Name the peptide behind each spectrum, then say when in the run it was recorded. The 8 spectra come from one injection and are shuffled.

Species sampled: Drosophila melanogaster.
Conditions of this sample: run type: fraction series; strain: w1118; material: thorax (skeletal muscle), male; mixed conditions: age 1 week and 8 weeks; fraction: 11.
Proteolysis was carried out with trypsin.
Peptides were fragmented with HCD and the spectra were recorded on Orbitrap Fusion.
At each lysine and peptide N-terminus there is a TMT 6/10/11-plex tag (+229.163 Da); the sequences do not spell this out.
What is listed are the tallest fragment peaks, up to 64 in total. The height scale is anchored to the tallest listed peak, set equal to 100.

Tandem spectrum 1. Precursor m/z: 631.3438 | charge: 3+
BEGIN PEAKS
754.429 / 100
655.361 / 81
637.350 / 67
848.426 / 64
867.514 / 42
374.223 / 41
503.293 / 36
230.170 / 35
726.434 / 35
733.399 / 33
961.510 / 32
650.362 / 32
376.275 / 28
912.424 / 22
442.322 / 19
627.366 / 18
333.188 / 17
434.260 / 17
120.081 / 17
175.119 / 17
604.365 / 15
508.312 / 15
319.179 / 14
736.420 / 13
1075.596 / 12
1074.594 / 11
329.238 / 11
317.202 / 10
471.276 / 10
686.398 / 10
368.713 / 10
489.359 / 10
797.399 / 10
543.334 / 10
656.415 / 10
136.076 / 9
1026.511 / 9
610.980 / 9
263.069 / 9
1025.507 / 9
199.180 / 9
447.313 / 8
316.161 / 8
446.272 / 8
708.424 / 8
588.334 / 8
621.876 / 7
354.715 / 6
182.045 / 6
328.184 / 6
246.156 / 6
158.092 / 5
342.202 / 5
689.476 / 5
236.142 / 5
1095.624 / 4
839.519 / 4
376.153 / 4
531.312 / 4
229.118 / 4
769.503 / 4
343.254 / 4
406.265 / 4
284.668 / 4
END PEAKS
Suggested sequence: SGPPSVLIDM[Oxidation]FGISAR
ID confidence: 0.99
Interpreted peaks: 175.119 -> y1, 246.156 -> y2, 333.188 -> y3, 446.272 -> y4, 503.293 -> y5, 650.362 -> y6, 797.399 -> y7, 912.424 -> y8, 1025.507 -> y9, 317.202 -> b1, 374.223 -> b2, 471.276 -> b3, 655.361 -> b5, 754.429 -> b6, 867.514 -> b7, 1095.624 -> b9, 158.092 -> y1-NH3, 316.161 -> y3-NH3, 733.399 -> y7-CH4SO, 848.426 -> y8-CH4SO, 961.510 -> y9-CH4SO, 1074.594 -> y10-CH4SO, 637.350 -> b5-H2O, 736.420 -> b6-H2O, 627.366 -> a5, 726.434 -> a6, 839.519 -> a7, 229.118 -> int ID, 263.069 -> int DM[Oxidation], 342.202 -> int LID, 376.153 -> int IDM[Oxidation], 120.081 -> imm F, 230.170 -> intact tag, 1026.511 -> y9 isotope, 1075.596 -> y10-CH4SO isotope
Recorded at 118.1 min

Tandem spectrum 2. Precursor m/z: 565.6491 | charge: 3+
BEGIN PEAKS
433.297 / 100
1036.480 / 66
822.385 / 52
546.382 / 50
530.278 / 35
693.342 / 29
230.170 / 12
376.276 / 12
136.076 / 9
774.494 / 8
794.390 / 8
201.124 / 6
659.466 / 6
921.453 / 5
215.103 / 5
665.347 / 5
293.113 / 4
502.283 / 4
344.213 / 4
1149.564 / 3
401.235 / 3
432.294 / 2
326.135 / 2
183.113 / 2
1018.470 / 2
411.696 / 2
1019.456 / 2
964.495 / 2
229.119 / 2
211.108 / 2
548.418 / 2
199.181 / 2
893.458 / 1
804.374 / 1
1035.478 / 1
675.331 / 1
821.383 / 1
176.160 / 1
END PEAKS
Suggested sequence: NGEYEVDILGK
ID confidence: 0.99
Interpreted peaks: 376.276 -> y1, 433.297 -> y2, 546.382 -> y3, 659.466 -> y4, 774.494 -> y5, 344.213 -> b1, 401.235 -> b2, 530.278 -> b3, 693.342 -> b4, 822.385 -> b5, 921.453 -> b6, 1036.480 -> b7, 1149.564 -> b8, 675.331 -> b4-H2O, 804.374 -> b5-H2O, 1018.470 -> b7-H2O, 1019.456 -> b7-NH3, 502.283 -> a3, 665.347 -> a4, 794.390 -> a5, 893.458 -> a6, 201.124 -> int EV-CO, 211.108 -> int EV-H2O, 215.103 -> int VD, 229.119 -> int EV, 293.113 -> int EY, 136.076 -> imm Y, 230.170 -> intact tag
Recorded at 73.1 min

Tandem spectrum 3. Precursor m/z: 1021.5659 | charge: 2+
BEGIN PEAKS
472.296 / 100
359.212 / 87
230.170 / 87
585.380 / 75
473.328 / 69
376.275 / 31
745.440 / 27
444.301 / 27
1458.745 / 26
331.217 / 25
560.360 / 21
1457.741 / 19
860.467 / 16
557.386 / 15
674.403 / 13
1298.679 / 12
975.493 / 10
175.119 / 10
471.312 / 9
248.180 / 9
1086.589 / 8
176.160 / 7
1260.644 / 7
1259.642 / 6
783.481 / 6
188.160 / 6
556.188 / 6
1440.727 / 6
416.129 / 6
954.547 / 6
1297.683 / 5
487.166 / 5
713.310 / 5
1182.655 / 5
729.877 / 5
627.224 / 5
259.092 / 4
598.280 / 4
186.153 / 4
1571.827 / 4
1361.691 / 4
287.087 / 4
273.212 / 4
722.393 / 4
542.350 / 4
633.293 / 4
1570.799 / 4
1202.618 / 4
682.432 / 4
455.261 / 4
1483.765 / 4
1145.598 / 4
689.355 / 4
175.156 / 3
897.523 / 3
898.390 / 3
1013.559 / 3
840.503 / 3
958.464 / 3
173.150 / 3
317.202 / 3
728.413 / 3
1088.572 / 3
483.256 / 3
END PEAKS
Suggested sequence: EILPTGGGIDDANSPK
ID confidence: 0.99
Interpreted peaks: 376.275 -> y1, 473.328 -> y2, 560.360 -> y3, 674.403 -> y4, 745.440 -> y5, 860.467 -> y6, 975.493 -> y7, 1088.572 -> y8, 1145.598 -> y9, 1202.618 -> y10, 1259.642 -> y11, 1457.741 -> y13, 359.212 -> b1, 472.296 -> b2, 585.380 -> b3, 682.432 -> b4, 783.481 -> b5, 840.503 -> b6, 897.523 -> b7, 954.547 -> b8, 1182.655 -> b10, 1297.683 -> b11, 542.350 -> y3-H2O, 728.413 -> y5-NH3, 958.464 -> y7-NH3, 1440.727 -> y13-NH3, 331.217 -> a1, 444.301 -> a2, 557.386 -> a3, 483.256 -> int PTGGGI, 230.170 -> intact tag, 1260.644 -> y11 isotope, 1458.745 -> y13 isotope
Recorded at 64.6 min

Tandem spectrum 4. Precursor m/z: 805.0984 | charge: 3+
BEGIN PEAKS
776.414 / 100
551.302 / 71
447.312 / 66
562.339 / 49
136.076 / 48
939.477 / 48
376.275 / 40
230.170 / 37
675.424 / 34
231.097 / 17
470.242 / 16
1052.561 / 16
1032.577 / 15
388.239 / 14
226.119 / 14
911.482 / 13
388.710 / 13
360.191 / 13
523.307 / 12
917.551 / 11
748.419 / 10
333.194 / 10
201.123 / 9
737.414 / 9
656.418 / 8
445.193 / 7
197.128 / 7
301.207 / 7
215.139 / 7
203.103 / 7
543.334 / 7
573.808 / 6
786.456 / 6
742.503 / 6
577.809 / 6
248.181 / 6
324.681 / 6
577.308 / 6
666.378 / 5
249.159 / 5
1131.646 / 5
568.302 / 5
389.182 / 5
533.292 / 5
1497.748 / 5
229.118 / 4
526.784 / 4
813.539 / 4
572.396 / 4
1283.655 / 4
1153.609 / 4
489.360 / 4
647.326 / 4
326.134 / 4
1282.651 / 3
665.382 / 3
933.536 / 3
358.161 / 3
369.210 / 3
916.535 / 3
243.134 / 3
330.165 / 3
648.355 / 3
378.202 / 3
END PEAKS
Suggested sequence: ASYPQYITEVDIEIDAK
ID confidence: 0.99
Interpreted peaks: 376.275 -> y1, 447.312 -> y2, 562.339 -> y3, 675.424 -> y4, 917.551 -> y6, 1032.577 -> y7, 1131.646 -> y8, 301.207 -> b1, 388.239 -> b2, 551.302 -> b3, 648.355 -> b4, 776.414 -> b5, 939.477 -> b6, 1052.561 -> b7, 1153.609 -> b8, 1282.651 -> b9, 786.456 -> y5-H2O, 533.292 -> b3-H2O, 523.307 -> a3, 748.419 -> a5, 911.482 -> a6, 197.128 -> int IT-H2O, 201.123 -> int EV-CO, 203.103 -> int TE-CO, 215.139 -> int IT, 226.119 -> int PQ, 229.118 -> int EV, 231.097 -> int TE, 243.134 -> int IE, 330.165 -> int TEV, 358.161 -> int DIE, 360.191 -> int YIT-H2O, 378.202 -> int YIT, 389.182 -> int YPQ, 445.193 -> int TEVD, 136.076 -> imm Y, 230.170 -> intact tag, 1283.655 -> b9 isotope
Recorded at 104.2 min

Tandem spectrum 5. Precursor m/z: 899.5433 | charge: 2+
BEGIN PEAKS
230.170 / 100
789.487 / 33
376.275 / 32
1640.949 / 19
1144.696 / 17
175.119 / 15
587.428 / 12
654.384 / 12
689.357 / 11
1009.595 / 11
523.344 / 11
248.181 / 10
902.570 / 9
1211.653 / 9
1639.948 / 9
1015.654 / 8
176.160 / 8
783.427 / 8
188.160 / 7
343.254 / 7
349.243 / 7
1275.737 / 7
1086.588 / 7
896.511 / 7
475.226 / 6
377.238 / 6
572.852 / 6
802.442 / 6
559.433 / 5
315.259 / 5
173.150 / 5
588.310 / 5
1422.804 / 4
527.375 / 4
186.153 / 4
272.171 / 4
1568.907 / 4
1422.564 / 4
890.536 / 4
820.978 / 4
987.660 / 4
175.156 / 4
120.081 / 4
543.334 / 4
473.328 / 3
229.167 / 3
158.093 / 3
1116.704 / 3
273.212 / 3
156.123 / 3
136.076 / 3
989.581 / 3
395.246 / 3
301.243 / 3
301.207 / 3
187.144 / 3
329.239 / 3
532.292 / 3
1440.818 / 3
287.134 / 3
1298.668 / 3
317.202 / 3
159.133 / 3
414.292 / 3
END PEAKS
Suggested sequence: KSDLLEMFK
ID confidence: 0.99
Interpreted peaks: 376.275 -> y1, 523.344 -> y2, 654.384 -> y3, 783.427 -> y4, 896.511 -> y5, 1009.595 -> y6, 1211.653 -> y8, 587.428 -> b1, 789.487 -> b3, 902.570 -> b4, 1015.654 -> b5, 1144.696 -> b6, 572.852 -> b6++, 1275.737 -> b7, 1422.804 -> b8, 559.433 -> a1, 987.660 -> a5, 1116.704 -> a6, 890.536 -> precursor-H2O++, 120.081 -> imm F, 230.170 -> intact tag
Recorded at 93.2 min

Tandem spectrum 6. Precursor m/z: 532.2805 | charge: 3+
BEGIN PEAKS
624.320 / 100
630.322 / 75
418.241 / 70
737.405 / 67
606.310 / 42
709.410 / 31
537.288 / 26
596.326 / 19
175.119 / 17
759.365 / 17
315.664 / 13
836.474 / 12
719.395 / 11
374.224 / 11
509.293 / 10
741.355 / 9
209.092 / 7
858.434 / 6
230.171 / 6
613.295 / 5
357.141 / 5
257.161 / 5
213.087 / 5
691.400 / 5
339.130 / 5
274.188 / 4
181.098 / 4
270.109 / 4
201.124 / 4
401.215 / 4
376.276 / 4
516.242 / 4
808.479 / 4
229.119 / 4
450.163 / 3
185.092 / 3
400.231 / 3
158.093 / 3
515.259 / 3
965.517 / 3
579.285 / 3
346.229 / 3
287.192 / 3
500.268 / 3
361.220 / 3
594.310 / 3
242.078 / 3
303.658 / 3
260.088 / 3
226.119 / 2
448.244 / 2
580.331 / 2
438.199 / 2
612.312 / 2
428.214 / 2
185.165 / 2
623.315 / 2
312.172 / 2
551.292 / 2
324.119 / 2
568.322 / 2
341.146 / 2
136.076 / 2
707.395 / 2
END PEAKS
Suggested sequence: GSYSLVEPDGSVR
ID confidence: 0.99
Interpreted peaks: 175.119 -> y1, 274.188 -> y2, 361.220 -> y3, 418.241 -> y4, 630.322 -> y6, 315.664 -> y6++, 759.365 -> y7, 858.434 -> y8, 287.192 -> b1, 374.224 -> b2, 537.288 -> b3, 624.320 -> b4, 737.405 -> b5, 836.474 -> b6, 965.517 -> b7, 158.093 -> y1-NH3, 257.161 -> y2-NH3, 400.231 -> y4-H2O, 401.215 -> y4-NH3, 515.259 -> y5-H2O, 516.242 -> y5-NH3, 612.312 -> y6-H2O, 613.295 -> y6-NH3, 741.355 -> y7-H2O, 606.310 -> b4-H2O, 719.395 -> b5-H2O, 346.229 -> a2, 509.293 -> a3, 596.326 -> a4, 709.410 -> a5, 808.479 -> a6, 185.092 -> int PD-CO, 201.124 -> int SL, 213.087 -> int PD, 229.119 -> int VE, 242.078 -> int DGS-H2O, 260.088 -> int DGS, 270.109 -> int PDG, 357.141 -> int PDGS, 136.076 -> imm Y, 230.171 -> intact tag
Recorded at 44.0 min

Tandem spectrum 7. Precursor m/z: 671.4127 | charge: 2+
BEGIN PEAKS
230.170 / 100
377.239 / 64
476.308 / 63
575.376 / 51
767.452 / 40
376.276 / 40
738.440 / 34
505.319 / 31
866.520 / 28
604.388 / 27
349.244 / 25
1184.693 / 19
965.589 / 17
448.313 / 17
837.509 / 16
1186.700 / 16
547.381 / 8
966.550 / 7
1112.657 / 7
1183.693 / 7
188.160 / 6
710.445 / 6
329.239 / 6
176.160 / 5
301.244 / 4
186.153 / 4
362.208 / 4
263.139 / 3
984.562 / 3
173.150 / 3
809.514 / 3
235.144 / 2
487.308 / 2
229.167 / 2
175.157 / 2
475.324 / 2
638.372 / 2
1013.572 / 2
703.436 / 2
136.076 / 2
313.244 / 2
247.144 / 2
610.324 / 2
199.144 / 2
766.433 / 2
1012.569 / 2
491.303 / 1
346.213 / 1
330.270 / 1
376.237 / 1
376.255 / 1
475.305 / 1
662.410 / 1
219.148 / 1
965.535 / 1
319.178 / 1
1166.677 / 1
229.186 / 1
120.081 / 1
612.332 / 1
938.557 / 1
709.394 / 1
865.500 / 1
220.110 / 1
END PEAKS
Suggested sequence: FVVYVEK
ID confidence: 0.99
Interpreted peaks: 376.276 -> y1, 505.319 -> y2, 604.388 -> y3, 767.452 -> y4, 866.520 -> y5, 965.589 -> y6, 377.239 -> b1, 476.308 -> b2, 575.376 -> b3, 738.440 -> b4, 837.509 -> b5, 966.550 -> b6, 487.308 -> y2-H2O, 349.244 -> a1, 448.313 -> a2, 547.381 -> a3, 710.445 -> a4, 809.514 -> a5, 938.557 -> a6, 662.410 -> precursor-H2O++, 199.144 -> int VV, 235.144 -> int VY-CO, 263.139 -> int VY, 362.208 -> int VVY, 120.081 -> imm F, 136.076 -> imm Y, 230.170 -> intact tag
Recorded at 76.4 min

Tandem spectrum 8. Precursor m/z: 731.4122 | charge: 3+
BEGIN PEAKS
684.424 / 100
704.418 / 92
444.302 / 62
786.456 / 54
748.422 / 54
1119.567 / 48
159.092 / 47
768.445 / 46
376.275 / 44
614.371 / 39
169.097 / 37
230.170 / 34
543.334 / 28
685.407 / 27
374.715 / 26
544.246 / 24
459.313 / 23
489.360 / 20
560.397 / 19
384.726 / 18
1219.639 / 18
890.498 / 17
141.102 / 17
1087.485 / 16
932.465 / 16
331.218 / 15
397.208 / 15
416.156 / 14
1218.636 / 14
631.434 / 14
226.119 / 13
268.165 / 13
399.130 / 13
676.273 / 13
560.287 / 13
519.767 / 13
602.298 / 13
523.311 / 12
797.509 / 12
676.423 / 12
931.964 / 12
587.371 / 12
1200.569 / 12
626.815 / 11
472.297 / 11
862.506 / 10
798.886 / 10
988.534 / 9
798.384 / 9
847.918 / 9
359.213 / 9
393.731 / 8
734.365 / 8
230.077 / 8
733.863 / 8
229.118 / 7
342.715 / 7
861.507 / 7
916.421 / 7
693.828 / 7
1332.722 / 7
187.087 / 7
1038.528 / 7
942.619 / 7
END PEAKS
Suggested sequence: TLPYWNDVIIPQM[Oxidation]K
ID confidence: 0.99
Interpreted peaks: 376.275 -> y1, 523.311 -> y2, 748.422 -> y4, 374.715 -> y4++, 861.507 -> y5, 331.218 -> b1, 444.302 -> b2, 704.418 -> b4, 890.498 -> b5, 1119.567 -> b7, 1218.636 -> b8, 459.313 -> y2-CH4SO, 587.371 -> y3-CH4SO, 684.424 -> y4-CH4SO, 342.715 -> y4-CH4SO++, 797.509 -> y5-CH4SO, 676.423 -> a4, 862.506 -> a5, 416.156 -> int WND, 560.287 -> int LPYW, 676.273 -> int PYWND, 159.092 -> imm W, 230.170 -> intact tag, 1219.639 -> b8 isotope
Recorded at 116.5 min